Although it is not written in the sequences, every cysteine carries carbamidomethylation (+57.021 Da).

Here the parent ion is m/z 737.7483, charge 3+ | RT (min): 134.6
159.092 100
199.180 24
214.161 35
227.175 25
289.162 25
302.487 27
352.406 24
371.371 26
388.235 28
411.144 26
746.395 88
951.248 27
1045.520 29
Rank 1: LIVQLPTSAATAWIVQMVGGR (confidence 60%)
Measured neutral mass: 2210.223 Da
Assigned peaks:
m/z 159.092: imm. W
m/z 746.395: y7
m/z 388.235: y4
m/z 289.162: y3
m/z 227.175: b2
m/z 199.180: a2

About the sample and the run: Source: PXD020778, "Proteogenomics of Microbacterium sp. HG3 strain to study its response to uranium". The sample originates from Microbacterium sp. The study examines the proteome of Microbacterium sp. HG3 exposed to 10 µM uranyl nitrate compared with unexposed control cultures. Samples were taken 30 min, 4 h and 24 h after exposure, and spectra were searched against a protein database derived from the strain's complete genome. Sample conditions: strain: HG3. The protease used was trypsin. Data were collected on Q Exactive HF.